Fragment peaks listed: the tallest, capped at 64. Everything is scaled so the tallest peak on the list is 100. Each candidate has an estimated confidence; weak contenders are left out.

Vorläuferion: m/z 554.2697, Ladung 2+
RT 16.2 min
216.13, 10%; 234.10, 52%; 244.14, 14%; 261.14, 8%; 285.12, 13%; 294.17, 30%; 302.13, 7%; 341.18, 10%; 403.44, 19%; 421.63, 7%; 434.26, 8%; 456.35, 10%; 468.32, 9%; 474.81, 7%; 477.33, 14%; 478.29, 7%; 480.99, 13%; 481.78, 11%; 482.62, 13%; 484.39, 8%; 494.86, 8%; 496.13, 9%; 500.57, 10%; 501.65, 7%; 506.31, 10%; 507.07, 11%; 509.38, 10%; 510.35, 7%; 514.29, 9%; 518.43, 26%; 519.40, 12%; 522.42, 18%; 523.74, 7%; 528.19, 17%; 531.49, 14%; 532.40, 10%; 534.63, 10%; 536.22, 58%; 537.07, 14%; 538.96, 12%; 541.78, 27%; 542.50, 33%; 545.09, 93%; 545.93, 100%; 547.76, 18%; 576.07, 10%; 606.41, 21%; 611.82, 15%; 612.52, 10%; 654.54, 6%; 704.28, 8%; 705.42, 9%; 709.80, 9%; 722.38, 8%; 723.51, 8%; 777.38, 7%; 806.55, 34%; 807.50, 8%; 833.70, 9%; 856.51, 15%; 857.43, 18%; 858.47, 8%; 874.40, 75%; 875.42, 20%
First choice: WDTVEKDSK, high
Molecular formula: C48H74N12O18
Calculated mass: 1106.5244 Da
Precursor error: +0.4 ppm
Explained intensity: 34%
Cleavages seen: 5 of 8
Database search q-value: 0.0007
Protein match: GTPase Der (der, A6QH24)
Observed mass: 1106.525 Da
Order taken from the database: W1-D2, K6-D7, S8-K9
Interpreted peaks:
234.10  y2
302.13  b2
477.33  y4
545.09  p-H2O++
606.41  y5
705.42  y6
806.55  y7
807.50  y7 isotope
856.51  b7-H2O
857.43  b7-NH3
858.47  b7-NH3 isotope
874.40  b7
875.42  b7 isotope

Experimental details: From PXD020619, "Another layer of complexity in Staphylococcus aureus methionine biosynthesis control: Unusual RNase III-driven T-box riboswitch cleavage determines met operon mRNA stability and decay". Origin (species): Staphylococcus aureus subsp. aureus str. Newman. Conditions of this sample: strain: Newman; material: cells; medium: chemically defined medium without methionine; treatment: methionine addition after methionine deprivation; dose: 10 mM methionine; time: 240 min after methionine addition; method: Orbitrap Elite, label-free. Digestion was done with trypsin. Fragmentation technique: CID. The fragment scans are low resolution (about ±0.5 m/z).